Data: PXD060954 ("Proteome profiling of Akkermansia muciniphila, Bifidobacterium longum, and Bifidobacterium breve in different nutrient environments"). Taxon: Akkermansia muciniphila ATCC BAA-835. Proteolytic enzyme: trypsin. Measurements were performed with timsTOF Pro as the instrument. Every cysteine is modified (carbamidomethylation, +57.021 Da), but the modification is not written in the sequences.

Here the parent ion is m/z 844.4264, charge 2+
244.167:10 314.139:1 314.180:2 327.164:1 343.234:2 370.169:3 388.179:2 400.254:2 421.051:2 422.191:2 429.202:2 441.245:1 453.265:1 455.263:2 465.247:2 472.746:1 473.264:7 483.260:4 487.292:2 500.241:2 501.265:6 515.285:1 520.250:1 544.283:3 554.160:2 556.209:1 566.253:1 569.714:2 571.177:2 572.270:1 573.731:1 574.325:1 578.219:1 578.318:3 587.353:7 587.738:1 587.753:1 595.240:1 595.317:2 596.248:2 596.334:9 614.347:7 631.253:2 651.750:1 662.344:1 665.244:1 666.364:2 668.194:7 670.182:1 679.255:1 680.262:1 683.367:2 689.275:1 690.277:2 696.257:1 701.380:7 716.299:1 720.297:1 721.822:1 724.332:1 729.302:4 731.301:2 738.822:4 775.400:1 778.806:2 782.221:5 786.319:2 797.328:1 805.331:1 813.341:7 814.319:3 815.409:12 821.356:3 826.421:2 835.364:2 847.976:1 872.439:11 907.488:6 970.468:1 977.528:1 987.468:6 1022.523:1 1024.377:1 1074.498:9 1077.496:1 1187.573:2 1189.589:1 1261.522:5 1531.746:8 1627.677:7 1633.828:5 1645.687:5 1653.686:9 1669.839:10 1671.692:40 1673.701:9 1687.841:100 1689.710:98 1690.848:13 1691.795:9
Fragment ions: 244.17 y2, 343.23 y3, 370.17 b5-H2O, 388.18 b5, 400.25 y4, 483.26 b6-H2O, 487.29 y5, 501.27 b6, 574.33 y6, 596.33 b7-H2O, 614.35 b7, 683.37 b8-H2O, 701.38 b8, 815.41 y9, 872.44 y10, 970.47 b11, 987.47 y11, 1074.50 y12, 1187.57 y13, 1531.75 y17, 1687.84 precursor
Putative peptide: GVGSSLLSDGPGSSSGVPK
Posterior probability: 0.99
Competing matches: n/a
Calculated mass: 1686.8424 Da | Error: -2.5 ppm | Intensity explained: 37% | Protein: Aldo/keto reductase (Amuc_1802, B2UN09) | Location: 24-42 | Organism: Akkermansia muciniphila | Termini: one end was not made by the enzyme | Order not shown by the fragments: G1-V2, G3-S5, G12-S13, P18-K19